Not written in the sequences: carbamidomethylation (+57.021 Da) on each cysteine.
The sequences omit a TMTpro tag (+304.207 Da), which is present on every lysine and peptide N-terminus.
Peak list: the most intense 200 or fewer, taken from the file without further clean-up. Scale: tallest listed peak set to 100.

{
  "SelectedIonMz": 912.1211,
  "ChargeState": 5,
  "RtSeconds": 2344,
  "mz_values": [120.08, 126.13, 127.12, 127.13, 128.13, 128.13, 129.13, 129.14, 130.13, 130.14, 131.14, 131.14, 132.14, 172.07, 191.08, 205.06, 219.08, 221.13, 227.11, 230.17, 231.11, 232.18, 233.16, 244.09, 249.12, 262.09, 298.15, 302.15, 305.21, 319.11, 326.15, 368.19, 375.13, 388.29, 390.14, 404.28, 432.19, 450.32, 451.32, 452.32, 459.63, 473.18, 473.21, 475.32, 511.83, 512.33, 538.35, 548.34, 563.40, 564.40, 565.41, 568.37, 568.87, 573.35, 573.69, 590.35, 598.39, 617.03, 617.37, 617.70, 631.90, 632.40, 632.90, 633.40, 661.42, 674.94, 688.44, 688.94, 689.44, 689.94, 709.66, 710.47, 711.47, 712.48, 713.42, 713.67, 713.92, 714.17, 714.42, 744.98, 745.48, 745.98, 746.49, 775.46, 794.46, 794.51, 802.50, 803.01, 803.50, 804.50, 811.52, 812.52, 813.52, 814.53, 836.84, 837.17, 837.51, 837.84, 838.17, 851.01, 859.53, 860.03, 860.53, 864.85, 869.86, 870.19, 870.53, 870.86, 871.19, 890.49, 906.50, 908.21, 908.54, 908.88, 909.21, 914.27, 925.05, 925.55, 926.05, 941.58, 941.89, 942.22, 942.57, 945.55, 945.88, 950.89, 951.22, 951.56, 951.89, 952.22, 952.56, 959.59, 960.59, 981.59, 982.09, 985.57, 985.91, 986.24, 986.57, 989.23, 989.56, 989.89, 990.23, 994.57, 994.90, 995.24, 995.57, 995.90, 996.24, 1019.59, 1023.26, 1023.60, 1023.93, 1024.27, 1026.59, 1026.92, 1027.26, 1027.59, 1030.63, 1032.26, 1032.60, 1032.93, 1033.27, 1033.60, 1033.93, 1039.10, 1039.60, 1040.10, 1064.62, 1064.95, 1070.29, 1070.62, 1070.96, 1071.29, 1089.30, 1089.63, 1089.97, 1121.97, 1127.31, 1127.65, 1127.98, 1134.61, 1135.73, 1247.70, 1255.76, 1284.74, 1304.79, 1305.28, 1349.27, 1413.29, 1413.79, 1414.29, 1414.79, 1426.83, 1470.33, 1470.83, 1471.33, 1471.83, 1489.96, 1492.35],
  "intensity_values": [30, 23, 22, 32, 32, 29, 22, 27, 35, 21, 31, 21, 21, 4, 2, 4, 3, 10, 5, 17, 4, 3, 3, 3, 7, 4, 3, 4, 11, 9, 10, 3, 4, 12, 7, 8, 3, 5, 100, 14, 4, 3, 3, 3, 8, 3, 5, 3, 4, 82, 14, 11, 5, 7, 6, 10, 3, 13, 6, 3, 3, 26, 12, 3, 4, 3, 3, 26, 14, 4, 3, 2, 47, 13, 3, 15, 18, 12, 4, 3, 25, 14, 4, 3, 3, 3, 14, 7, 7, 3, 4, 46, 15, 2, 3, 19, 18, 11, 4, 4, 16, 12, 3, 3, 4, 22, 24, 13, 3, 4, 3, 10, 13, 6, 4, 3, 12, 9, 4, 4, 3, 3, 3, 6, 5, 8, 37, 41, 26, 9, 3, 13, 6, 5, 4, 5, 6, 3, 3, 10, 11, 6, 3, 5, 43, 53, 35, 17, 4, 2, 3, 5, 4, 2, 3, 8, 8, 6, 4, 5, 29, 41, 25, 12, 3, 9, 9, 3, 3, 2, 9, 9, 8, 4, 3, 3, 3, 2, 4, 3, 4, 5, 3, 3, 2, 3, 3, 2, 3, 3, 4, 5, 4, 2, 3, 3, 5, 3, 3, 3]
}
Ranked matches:
  VADKIQLINNMLDKVNEM[Oxidation]IIGGGMAFTFLK 0.55
  VADKIQLINNMLDKVNEMIIGGGM[Oxidation]AFTFLK 0.40
The fragments leave the site open.
Protein: Phosphoglycerate kinase 1 (Pgk1, P09411)
Ion assignments for the leading candidate:
  120.08 Imm-F
  126.13 reporter ion
  127.12 reporter ion
  127.13 reporter ion
  128.13 reporter ion
  128.13 reporter ion
  129.13 reporter ion
  129.14 reporter ion
  130.13 reporter ion
  130.14 reporter ion
  131.14 reporter ion
  131.14 reporter ion
  132.14 reporter ion
  172.07 GGG internal
  221.13 FT-28 internal
  231.11 FT-18 internal
  244.09 NE internal
  249.12 FT internal
  305.21 cleaved tag
  404.28 b1
  451.32 y1
  452.32 y1 M+1
  473.21 INNM internal
  475.32 b2
  511.83 b4^2
  512.33 b4^2 M+1
  548.34 DK internal
  564.40 y2
  565.41 y2 M+1
  568.37 b5^2
  568.87 b5^2 M+1
  590.35 b3
  632.40 b6^2
  632.90 b6^2 M+1
  633.40 b6^2 M+2
  661.42 DKI internal
  688.94 b7^2
  689.44 b7^2 M+1
  689.94 b7^2 M+2
  711.47 y3
  712.48 y3 M+1
  745.48 b8^2
  745.98 b8^2 M+1
  746.49 b8^2 M+2
  775.46 KVNE internal
  794.51 y4-18
  802.50 b9^2
  803.01 b9^2 M+1
  812.52 y4
  813.52 y4 M+1
  814.53 y4 M+2
  837.17 b14^3
  837.51 b14^3 M+1
  837.84 b14^3 M+2
  838.17 b14^3 M+3
  851.01 b10-17^2
  859.53 b10^2
  860.03 b10^2 M+1
  860.53 b10^2 M+2
  870.19 b15^3
  870.53 b15^3 M+1
  870.86 b15^3 M+2
  871.19 b15^3 M+3
  908.21 b16^3
  908.54 b16^3 M+1
  908.88 b16^3 M+2
  909.21 b16^3 M+3
  925.05 b11^2
  925.55 b11^2 M+1
  926.05 b11^2 M+2
  941.58 y5-18
  951.22 b17^3
  951.56 b17^3 M+1
  951.89 b17^3 M+2
  952.22 b17^3 M+3
  959.59 y5
  960.59 y5 M+1
  981.59 b12^2
  982.09 b12^2 M+1
  1030.63 y6
  1039.10 b13^2
  1039.60 b13^2 M+1
  1040.10 b13^2 M+2
  1135.73 b5
  1304.79 b15^2
  1305.28 b15^2 M+1
  1489.96 b8

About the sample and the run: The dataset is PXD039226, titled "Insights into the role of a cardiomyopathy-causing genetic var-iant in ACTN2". The biological source of the sample is Mus musculus. Conditions of this sample: strain: C57BL/6J; material: embryonic heart ventricle; time: embryonic day 15.5; multiplexed genotypes: wild type and homozygous Actn2 p.Met228Thr (6 each). The proteins were cleaved with trypsin. The spectra were recorded on Q Exactive HF.